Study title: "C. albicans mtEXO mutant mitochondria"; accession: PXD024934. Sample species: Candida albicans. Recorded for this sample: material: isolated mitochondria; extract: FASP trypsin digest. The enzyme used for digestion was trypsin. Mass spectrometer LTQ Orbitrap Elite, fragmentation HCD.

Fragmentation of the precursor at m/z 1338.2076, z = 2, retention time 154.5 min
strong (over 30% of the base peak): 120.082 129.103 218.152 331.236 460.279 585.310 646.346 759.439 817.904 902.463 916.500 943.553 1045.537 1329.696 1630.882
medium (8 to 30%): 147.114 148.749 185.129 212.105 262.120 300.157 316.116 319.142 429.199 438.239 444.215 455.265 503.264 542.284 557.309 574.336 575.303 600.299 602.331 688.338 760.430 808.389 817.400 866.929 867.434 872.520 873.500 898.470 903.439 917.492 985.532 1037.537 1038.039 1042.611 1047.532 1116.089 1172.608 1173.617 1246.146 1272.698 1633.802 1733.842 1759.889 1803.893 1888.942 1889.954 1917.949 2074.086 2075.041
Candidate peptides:
1. LAFNGVGKEEPNFTEVALIADEIAK (0.99)
Modifications: none
Intensity explained: 82%
Bond coverage: 18 of 24
Source protein: ATP synthase subunit gamma (ATP3, A0A1D8PRY3)
Position in protein: 148-172
Peak labels: 646.346 is y6, 1045.537 is b10, 1630.882 is y15, 218.152 is y2, 120.082 is immonium F, 460.279 is y4, 759.439 is y7, 902.463 is b17++, 129.103 is y1-H2O, 916.500 is b9, 331.236 is y3, 943.553 is y9, 817.904 is b15++ M+1, 1329.696 is prec-NH3++, 585.310 is b6-NH3, 1038.039 is y19++ M+1, 872.520 is y8, 1889.954 is y17 M+1, 575.303 is y5, 185.129 is b2, 867.434 is b16++ M+1, 147.114 is y1, 574.336 is a6, 817.400 is b15++, 2074.086 is y19, 316.116 is internal ADE, 212.105 is internal PN, 1759.889 is y16, 1633.802 is b15, 429.199 is internal IADE, 602.331 is b6, 300.157 is internal EVA, 1037.537 is y19++, 319.142 is internal FNG, 866.929 is b16++, 1172.608 is y22++, 1888.942 is y17, 1272.698 is y12, 1042.611 is y10, 898.470 is b9-H2O, 808.389 is b15-H2O++, 688.338 is internal PNFTEV, 503.264 is b5, 262.120 is internal FN, 1246.146 is y23++, 1803.893 is b17